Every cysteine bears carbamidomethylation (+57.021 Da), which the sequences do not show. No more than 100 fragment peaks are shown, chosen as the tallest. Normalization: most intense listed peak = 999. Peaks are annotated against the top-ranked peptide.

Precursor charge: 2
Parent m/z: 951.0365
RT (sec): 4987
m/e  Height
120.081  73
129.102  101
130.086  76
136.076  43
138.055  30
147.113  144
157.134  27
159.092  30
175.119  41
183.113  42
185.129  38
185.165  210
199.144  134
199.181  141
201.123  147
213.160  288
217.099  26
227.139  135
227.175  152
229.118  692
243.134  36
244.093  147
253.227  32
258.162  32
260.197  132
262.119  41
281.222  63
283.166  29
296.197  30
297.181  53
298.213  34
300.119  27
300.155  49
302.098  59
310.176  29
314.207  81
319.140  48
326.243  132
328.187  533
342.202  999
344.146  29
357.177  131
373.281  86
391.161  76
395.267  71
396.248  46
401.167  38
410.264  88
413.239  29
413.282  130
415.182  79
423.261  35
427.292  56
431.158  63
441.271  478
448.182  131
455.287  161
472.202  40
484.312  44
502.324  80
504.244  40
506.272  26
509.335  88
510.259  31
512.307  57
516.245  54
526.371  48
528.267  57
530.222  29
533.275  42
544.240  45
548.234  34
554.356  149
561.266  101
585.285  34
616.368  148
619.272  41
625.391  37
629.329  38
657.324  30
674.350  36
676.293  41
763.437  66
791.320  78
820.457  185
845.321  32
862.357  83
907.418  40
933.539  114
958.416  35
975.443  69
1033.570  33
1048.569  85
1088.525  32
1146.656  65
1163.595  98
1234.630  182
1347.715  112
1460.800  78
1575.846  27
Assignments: 342.20 b3, 229.12 b2, 328.19 DLV internal, 441.27 b4, 213.16 LV internal, 185.17 LV-28 internal, 820.46 y7, 1234.63 y11, 227.18 LL internal, 554.36 b5, 616.37 y5, 201.12 a2, 244.09 NE internal, 147.11 y1, 199.18 LL-28 internal, 260.20 y2, 326.24 LVL internal, 357.18 NEI internal, 448.18 GFNE internal, 933.54 y8, 1347.72 y12, 129.10 y1-18, 1163.60 y10, 373.28 y3, 1048.57 y9, 314.21 a3, 502.32 y4, 415.18 LADD internal, 1460.80 y13, 391.16 FNE internal, 130.09 y1-17, 120.08 immonium F, 763.44 y6, 302.10 ADD internal, 300.16 LAD internal, 319.14 GFN internal, 484.31 y4-18, 262.12 FN internal, 504.24 FNEI internal, 401.17 DDLG internal, 185.13 LA internal, 243.13 EI internal, 423.26 b4-18, 298.21 LLA internal, 413.24 LLAD internal, 344.15 DDL internal, 157.13 LA-28 internal
Candidates, best first:
1. IDLVLLADDLGFNEIIK: 99%
PTMs: none
Molecular formula: C88H145N19O27
Calculated monoisotopic mass: 1900.0557 Da
Precursor error: +1.4 ppm
Cleavages seen: 15 of 16
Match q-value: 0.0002
Taxon: Treponema denticola
Precursor neutral mass: 1900.058 Da

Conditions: Sample species: Treponema denticola ATCC 35405. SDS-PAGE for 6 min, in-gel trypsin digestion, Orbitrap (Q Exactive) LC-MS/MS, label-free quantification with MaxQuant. Sample details: strain: ATCC 35405. The digestion used trypsin. The data come from Q Exactive.